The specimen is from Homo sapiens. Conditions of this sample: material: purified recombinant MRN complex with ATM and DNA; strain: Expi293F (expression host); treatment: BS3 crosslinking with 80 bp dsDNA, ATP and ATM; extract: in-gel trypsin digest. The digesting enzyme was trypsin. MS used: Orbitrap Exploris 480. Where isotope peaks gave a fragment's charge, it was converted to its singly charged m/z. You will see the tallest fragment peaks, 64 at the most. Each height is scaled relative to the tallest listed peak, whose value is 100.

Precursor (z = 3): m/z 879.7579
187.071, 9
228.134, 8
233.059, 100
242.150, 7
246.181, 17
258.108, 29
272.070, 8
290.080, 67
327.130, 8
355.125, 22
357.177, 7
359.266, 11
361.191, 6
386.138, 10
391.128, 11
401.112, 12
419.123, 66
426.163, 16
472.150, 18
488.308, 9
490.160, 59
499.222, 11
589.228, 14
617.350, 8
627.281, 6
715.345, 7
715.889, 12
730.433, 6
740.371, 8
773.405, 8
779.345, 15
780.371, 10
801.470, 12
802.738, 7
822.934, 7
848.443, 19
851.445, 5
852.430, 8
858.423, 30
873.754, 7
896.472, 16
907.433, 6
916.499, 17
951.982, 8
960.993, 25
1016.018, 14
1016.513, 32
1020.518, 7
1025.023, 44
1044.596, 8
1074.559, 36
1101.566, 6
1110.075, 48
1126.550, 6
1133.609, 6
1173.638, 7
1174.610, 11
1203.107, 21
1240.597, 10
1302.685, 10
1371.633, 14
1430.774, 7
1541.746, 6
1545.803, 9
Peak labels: 246.181 y_2, 359.266 y_3, 488.308 y_4, 617.350 y_5, 730.433 y_6, 801.470 y_7, 916.499 y_8, 1044.596 y_9, 1173.638 y_10, 1302.685 y_11, 1430.774 y_12, 715.889 y_12²⁺, 1545.803 y_13, 773.405 y_13²⁺, 822.934 y_14²⁺, 896.472 y_15²⁺, 960.993 y_16²⁺, 1025.023 y_17²⁺, 1074.559 y_18²⁺, 1110.075 y_19²⁺, 1203.107 y_21²⁺, 233.059 b_2, 290.080 b_3, 419.123 b_4, 490.160 b_5, 589.228 b_6, 951.982 y_16-H2O²⁺, 1016.018 y_17-H2O²⁺, 1016.513 y_17-NH3²⁺, 1101.566 y_19-NH3²⁺, 272.070 b_3-H2O, 355.125 b_4-CH4SO, 401.112 b_4-H2O, 426.163 b_5-CH4SO, 472.150 b_5-H2O, 391.128 a_4, 858.423 p-CH4SO³⁺, 873.754 p-H2O³⁺, 187.071 GE internal, 228.134 VQ internal, 258.108 QE internal, 357.177 VQE internal
Match: (+27.99)-GM(+15.99)GEAVQEFVDKEEKDAIEELVK (very likely, 90%)
Modified residues: formylation on the N-terminus and oxidation on M2
Precursor error: -0.3 ppm
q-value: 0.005